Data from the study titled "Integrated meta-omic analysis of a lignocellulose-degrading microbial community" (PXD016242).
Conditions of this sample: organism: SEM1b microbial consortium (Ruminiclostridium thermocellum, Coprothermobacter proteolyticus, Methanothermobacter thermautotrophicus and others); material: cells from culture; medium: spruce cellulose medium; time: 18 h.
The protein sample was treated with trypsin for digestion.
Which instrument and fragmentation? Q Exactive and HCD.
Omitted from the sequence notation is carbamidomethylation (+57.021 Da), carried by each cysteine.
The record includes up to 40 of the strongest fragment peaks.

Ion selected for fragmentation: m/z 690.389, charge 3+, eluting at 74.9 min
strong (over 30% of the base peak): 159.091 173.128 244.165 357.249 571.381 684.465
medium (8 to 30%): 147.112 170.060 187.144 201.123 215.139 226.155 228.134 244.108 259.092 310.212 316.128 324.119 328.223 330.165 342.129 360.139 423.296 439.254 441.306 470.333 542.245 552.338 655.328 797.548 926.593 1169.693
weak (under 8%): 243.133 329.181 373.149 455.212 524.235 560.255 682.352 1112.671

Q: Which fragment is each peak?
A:
y1	147.112
imm W	159.091
a2	173.128
internal-TL-CO	187.144
b2	201.123
internal-TL	215.139
y2-H2O	226.155
internal-LN	228.134
internal-IE	243.133
internal-GW	244.108
y2	244.165
internal-EE	259.092
internal-LLT-H2O	310.212
internal-WE	316.128
internal-LLT	328.223
internal-TLN	329.181
b3	330.165
internal-EET-H2O	342.129
y3	357.249
internal-EET	360.139
internal-GWE	373.149
internal-LLTI	441.306
y4	470.333
b5-H2O	542.245
b5	560.255
y5	571.381
b6-H2O	655.328
y6	684.465
y7	797.548
y8	926.593
y9	1112.671
y10	1169.693

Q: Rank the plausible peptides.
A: SIEETLNLGWELLTILPK
Reliability: 99%

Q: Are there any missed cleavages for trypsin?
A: Missed sites: 0.

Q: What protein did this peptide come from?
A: V-type ATP synthase beta chain (atpB, F4LR49, Tepidanaerobacter acetatoxydans), residues 422 to 439.

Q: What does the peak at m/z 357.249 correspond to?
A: The signal at m/z 357.249 is annotated y3: the last 3 residues (LPK), charge 1+.